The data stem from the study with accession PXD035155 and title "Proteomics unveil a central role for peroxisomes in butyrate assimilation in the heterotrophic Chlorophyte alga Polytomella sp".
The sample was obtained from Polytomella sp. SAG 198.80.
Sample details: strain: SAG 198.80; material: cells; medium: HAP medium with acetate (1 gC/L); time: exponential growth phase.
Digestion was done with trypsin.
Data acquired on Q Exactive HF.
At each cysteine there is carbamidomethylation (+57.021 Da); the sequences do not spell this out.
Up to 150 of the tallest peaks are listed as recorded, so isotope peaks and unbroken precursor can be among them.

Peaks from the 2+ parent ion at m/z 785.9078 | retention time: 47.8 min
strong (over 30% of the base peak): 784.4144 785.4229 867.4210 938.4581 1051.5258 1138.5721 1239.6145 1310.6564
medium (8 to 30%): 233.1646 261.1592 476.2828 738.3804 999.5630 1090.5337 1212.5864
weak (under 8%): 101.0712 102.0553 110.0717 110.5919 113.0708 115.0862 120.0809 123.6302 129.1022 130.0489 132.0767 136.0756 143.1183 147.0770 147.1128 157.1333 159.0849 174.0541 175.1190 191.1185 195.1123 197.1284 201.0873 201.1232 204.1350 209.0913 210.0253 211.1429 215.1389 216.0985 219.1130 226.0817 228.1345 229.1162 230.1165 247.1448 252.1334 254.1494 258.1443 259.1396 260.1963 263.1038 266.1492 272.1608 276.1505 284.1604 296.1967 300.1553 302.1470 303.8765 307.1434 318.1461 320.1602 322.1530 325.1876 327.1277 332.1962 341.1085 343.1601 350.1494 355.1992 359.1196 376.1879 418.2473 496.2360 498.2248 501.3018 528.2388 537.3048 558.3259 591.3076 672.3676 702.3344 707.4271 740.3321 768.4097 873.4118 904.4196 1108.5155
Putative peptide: IFATSLAEFDSITR [secure]
Molecular formula: C71H111N17O23; Share of listed intensity explained: 53%; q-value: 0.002; Protein: Uncharacterized protein (PPAR00522_LOCUS18841, A0A7S0VHJ8); Observed mass: 1569.801 Da; Cleavage: one end was not made by the enzyme; Residues whose order the peaks leave open: I1-F2, S5-L6, S11-T13
Ion assignments: 102.0553 (E immonium), 120.0809 (F immonium), 175.1190 (y1), 191.1185 (internal-FA-CO), 197.1284 (internal-IT-H2O), 201.0873 (internal-AE), 201.1232 (internal-SL), 215.1389 (internal-IT), 219.1130 (internal-FA), 233.1646 (a2), 254.1494 (internal-SLA-H2O), 259.1396 (y2-NH3), 261.1592 (b2), 263.1038 (internal-FD), 272.1608 (internal-SLA), 302.1470 (internal-FAT-H2O), 320.1602 (internal-FAT), 332.1962 (b3), 476.2828 (y4), 591.3076 (y5), 738.3804 (y6), 867.4210 (y7), 938.4581 (y8), 1138.5721 (y10), 1239.6145 (y11), 1310.6564 (y12)